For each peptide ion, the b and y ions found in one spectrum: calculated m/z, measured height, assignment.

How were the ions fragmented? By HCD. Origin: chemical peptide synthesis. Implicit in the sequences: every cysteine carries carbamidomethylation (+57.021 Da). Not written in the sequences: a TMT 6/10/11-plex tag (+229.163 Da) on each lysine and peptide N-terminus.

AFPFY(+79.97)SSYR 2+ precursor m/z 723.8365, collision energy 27
175.119	38	y1
301.207	54	b1
338.182	9	y2
425.214	5	y3
448.276	100	b2
500.202	4	y7++
512.246	4	y4
573.736	7	y8++
692.397	9	b4
755.276	4	y5
935.427	7	b5
999.397	65	y7
1022.459	4	b6
1109.491	7	b7
1146.466	28	y8
1272.554	12	b8

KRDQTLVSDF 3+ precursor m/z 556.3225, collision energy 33
166.086	56	y1
281.113	26	y2
368.145	6	y3
372.268	1	b2++
429.782	17	b3++
493.811	2	b4++
544.335	15	b5++
600.877	71	b6++
650.411	62	b7++
693.927	35	b8++
751.441	100	b9++

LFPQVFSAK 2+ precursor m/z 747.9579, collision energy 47
343.254	100	b1
376.276	23	y1
447.313	12	y2
490.323	25	b2
534.345	15	y3
587.375	1	b3
681.413	13	y4
715.434	7	b4
780.482	5	y5
814.502	2	b5
908.540	1	y6
1005.593	4	y7

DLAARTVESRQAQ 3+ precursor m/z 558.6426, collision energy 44
147.076	40	y1
218.114	14	y2
345.197	78	b1
378.732	24	b5++
429.256	12	b6++
458.281	62	b2
478.790	14	b7++
502.273	4	y4
529.318	100	b3
537.786	1	y9++
543.311	39	b8++
586.827	19	b9++
589.305	40	y5
600.355	29	b4
608.823	4	y11++
664.878	18	b10++
665.365	34	y12++
718.348	24	y6
817.416	14	y7
918.464	14	y8
1172.647	2	b9

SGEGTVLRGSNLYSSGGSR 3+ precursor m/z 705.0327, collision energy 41
175.119	69	y1
262.151	4	y2
317.202	14	b1
374.224	9	b2
376.194	15	y4
463.226	17	y5
503.266	34	b3
515.298	16	b8++
550.258	56	y6
560.288	28	b4
644.346	66	b11++
661.335	100	b5
677.347	8	y13++
700.888	53	b12++
713.321	52	y7
726.881	6	y14++
760.404	75	b6
782.420	24	b13++
805.916	33	y16++
825.936	11	b14++
826.405	29	y8
869.452	15	b15++
870.437	6	y17++
873.488	27	b7
897.963	12	b16++
898.948	25	y18++
926.474	7	b17++
940.448	15	y9
969.990	39	b18++
1027.480	13	y10
1084.502	64	y11

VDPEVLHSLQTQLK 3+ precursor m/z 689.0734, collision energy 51
329.239	20	b1
376.276	21	y1
444.266	100	b2
489.360	12	y2
541.318	10	b3
617.418	3	y3
670.361	76	b4
718.466	5	y4
769.429	32	b5
882.513	11	b6